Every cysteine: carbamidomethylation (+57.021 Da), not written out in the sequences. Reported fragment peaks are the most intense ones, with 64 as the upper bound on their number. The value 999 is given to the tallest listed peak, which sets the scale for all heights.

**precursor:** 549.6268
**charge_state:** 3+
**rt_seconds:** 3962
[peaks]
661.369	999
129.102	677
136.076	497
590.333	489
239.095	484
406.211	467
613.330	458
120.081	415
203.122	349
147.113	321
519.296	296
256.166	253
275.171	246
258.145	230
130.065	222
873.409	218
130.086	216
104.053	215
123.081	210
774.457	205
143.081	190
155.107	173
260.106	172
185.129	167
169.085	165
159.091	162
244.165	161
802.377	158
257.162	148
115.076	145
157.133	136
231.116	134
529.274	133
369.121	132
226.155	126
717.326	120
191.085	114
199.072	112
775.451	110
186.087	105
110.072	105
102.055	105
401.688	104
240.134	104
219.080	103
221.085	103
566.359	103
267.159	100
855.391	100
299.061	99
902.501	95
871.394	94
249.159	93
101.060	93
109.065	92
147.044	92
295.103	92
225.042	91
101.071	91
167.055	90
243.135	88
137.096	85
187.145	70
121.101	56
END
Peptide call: MVGQLSEGAIAAIMQK, almost certain, 99%
Modifications: none | Formula: C70H123N19O22S2 | Monoisotopic mass: 1645.8531 Da | Share of listed intensity explained: 48% | Backbone bonds with an ion: 11 of 15 | From protein: Replication protein A 70 kDa DNA-binding subunit (RPA1, P27694) | Location: 1-16
Marked peaks:
101.07  imm Q
102.06  imm E
104.05  imm M
129.10  y1-H2O
130.09  y1-NH3
147.11  y1
203.12  a2
231.12  b2
256.17  internal-AIA
257.16  y2-H2O
258.15  y2-NH3
275.17  y2
406.21  y3
519.30  y4
529.27  b5
590.33  y5
661.37  y6
774.46  y7
802.38  b8
873.41  b9
902.50  y9

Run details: Sampled organism(s): Homo sapiens. Sample details: tag: FLAG. Protease used: trypsin. Fragmentation | HCD.